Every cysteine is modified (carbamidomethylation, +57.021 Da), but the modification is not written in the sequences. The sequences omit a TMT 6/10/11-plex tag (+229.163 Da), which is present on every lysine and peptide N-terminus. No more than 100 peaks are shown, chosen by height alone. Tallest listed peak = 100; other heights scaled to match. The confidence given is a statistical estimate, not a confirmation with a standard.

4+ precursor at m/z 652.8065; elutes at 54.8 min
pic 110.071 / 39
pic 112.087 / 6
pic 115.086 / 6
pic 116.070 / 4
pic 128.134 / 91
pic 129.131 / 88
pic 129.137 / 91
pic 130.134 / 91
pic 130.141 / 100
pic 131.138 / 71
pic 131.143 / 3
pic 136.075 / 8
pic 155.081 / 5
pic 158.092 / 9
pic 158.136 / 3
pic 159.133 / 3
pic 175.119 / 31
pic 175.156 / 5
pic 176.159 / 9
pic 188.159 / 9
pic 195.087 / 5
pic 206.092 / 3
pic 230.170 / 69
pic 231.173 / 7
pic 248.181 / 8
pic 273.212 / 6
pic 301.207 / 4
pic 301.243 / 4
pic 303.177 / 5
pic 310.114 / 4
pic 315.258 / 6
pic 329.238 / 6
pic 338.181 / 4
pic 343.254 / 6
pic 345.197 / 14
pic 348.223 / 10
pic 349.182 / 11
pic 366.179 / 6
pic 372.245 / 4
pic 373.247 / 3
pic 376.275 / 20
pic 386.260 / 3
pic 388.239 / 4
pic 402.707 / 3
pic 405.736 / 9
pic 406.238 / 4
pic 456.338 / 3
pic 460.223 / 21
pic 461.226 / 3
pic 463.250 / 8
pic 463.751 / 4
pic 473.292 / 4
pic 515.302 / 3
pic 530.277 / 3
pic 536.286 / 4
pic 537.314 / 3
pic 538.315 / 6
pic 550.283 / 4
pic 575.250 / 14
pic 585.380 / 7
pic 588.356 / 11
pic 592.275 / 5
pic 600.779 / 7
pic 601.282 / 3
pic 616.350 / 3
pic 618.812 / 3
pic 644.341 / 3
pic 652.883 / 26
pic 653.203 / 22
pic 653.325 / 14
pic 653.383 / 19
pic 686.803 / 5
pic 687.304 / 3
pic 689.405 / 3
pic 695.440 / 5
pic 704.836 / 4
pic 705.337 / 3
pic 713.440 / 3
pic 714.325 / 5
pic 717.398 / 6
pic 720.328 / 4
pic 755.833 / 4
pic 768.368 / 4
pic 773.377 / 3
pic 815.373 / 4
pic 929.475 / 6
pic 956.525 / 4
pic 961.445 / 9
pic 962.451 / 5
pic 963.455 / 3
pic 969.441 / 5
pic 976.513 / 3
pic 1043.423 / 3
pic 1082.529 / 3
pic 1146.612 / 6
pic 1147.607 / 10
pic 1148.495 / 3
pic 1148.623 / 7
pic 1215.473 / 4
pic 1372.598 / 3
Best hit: DDDRTPGLHGDCDDDKYR
How sure: 99%
Monoisotopic mass: 2607.2025 Da
Mass error: -2.2 ppm
Bonds covered: 12 of 17
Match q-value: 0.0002
Protein match: Zinc finger protein-like 1 (ZFPL1, O95159)
Residues: 219-236
Observed mass: 2607.197 Da
Order taken from the database: T5-L8, G10-D11, C12-D13
Interpreted peaks: 130.141 is reporter ion, 130.134 is reporter ion, 128.134 is reporter ion, 129.137 is reporter ion, 129.131 is reporter ion, 131.138 is reporter ion, 230.170 is intact tag, 110.071 is Imm-H, 175.119 is y(1), 460.223 is b(2), 345.197 is b(1), 575.250 is b(3), 348.223 is y(3)++, 158.092 is y(1)-NH3, 405.736 is y(4)++, 463.250 is y(5)++, 136.075 is Imm-Y, 600.779 is y(7)++, 231.173 is intact tag isotope, 366.179 is b(4)++, 112.087 is Imm-R-NH3, 686.803 is y(9)++, 714.325 is b(4)-NH3, 969.441 is b(7)-NH3, 695.440 is y(3), 815.373 is b(5)-NH3, 310.114 is int(HGD), 550.283 is b(8)++, 463.751 is y(5)++ isotope, 704.836 is b(11)++, 338.181 is y(2), 406.238 is y(4)++ isotope, 461.226 is b(2) isotope, 618.812 is b(9)++, 131.143 is reporter ion, 687.304 is y(9)++ isotope, 1082.529 is b(8)-NH3, 1372.598 is y(9), 601.282 is y(7)++ isotope, 705.337 is b(11)++ isotope

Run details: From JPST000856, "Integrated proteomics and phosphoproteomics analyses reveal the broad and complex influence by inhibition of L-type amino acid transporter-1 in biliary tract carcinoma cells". Sample organism: Homo sapiens. The proteins underwent trypsin digestion. The mass spectrometer was Q Exactive.